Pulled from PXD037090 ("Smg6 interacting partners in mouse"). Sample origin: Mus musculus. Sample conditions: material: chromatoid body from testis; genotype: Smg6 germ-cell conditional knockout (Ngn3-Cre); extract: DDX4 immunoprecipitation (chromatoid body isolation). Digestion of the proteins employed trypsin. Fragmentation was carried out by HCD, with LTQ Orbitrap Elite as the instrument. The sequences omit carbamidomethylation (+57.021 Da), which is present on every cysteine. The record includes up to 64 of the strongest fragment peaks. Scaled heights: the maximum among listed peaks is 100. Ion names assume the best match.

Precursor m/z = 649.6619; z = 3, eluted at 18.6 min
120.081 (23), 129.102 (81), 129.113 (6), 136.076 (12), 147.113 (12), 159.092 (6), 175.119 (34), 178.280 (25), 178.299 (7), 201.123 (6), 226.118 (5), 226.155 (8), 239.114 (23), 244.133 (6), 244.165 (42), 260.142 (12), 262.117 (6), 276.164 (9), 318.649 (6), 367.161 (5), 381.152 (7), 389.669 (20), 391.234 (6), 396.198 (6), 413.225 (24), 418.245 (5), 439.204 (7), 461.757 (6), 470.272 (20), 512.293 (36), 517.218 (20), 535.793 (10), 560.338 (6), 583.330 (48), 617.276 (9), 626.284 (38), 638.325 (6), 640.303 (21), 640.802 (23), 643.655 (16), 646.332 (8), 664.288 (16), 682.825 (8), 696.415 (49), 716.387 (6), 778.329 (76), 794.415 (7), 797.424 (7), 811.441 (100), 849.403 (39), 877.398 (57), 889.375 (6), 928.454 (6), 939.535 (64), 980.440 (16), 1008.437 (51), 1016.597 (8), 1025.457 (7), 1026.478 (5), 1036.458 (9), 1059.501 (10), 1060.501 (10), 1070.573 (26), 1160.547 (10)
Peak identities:
175.119 y(1)
276.164 y(2)
413.225 y(3)
512.293 y(4)
583.330 y(5)
696.415 y(6)
811.441 y(7)
939.535 y(8)
470.272 y(8)++
1070.573 y(9)
535.793 y(9)++
517.218 b(4)
664.288 b(5)
778.329 b(6)
389.669 b(6)++
877.398 b(7)
439.204 b(7)++
1008.437 b(8)
626.284 b(10)++
682.825 b(11)++
396.198 y(3)-NH3
794.415 y(7)-NH3
461.757 y(8)-NH3++
381.152 b(6)-NH3++
617.276 b(10)-H2O++
849.403 a(7)
980.440 a(8)
643.655 precursor-H2O+++
260.142 internal MK
262.117 internal FN
120.081 immonium F
129.113 immonium R
Peptide call: MRNDFNVMKDLAVHTR
Reliability: confident, 99%
Also possible: none
Formula: C82H135N27O24S2 | Monoisotopic mass: 1945.9615 Da | Matched intensity: 68% | Bonds covered: 12 of 15 | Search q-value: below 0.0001 | Protein: Piwi-like protein 1 (Piwil1, Q9JMB7) | Residues: 397-412
Further peaks fit a co-eluting peptide: HTMMFSATFPK (2+), giving y(1) 147.113, b(2) 239.114, y(2) 244.165, y(3) 391.234, y(7) 797.424, y(8) 928.454, y(9) 1059.501, y(10) 1160.547